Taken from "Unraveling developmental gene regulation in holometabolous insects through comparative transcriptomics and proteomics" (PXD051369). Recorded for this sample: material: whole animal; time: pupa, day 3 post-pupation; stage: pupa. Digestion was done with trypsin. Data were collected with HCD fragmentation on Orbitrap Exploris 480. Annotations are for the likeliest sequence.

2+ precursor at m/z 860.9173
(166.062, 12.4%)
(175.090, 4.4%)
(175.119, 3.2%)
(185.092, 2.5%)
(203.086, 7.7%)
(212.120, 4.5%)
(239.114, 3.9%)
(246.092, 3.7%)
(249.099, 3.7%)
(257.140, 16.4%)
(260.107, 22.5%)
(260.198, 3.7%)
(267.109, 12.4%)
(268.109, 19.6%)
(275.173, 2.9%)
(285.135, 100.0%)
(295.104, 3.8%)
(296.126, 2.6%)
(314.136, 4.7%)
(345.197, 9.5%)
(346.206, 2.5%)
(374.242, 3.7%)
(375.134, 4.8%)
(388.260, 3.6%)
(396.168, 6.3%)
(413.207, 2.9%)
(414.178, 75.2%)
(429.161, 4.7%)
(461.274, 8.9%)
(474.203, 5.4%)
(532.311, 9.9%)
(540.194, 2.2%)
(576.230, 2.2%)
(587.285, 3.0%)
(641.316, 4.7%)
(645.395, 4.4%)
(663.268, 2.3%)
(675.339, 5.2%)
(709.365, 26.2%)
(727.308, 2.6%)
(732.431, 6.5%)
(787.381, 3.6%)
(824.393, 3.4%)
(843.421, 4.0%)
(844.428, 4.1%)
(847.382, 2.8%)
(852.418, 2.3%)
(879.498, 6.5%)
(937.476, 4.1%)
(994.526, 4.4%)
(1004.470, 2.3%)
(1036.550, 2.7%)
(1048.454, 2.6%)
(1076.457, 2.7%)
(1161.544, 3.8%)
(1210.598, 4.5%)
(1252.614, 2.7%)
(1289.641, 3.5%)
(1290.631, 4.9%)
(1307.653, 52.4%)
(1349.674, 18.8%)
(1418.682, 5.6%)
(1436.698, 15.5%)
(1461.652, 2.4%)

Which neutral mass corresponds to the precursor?
Applying (m/z − 1.00728) × 2 yields 1719.820 Da.

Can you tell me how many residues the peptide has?
It has 15 residues.

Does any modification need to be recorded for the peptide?
No modification to report.

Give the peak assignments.
260.198: y2 +IK, 374.242: y3 +N, 461.274: y4 +S, 532.311: y5 +A, 645.395: y6 +L, 732.431: y7 +S, 879.498: y8 +F, 994.526: y9 +D, 1210.598: y11 +SE, 1307.653: y12 +P, 1436.698: y13 +E, 787.381: y14^2+ +H, 285.135: b2 +FH, 414.178: b3 +E, 727.308: b6 +PSE, 1289.641: y12-H2O, 1290.631: y12-NH3, 1418.682: y13-H2O, 396.168: b3-H2O, 257.140: a2, 185.092: int(PS), 239.114: int(HE-CO), 249.099: int(HE-H2O), 267.109: int(HE), 296.126: int(EPS-H2O), 314.136: int(EPS), 429.161: int(PSED), 576.230: int(PSEDF), 663.268: int(PSEDFS)

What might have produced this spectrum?
FHEPSEDFSLASNIK
Confidence: 99%

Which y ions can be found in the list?
y2, y3, y4, y5, y6, y7, y8, y9, y11, y12, y13 and y14.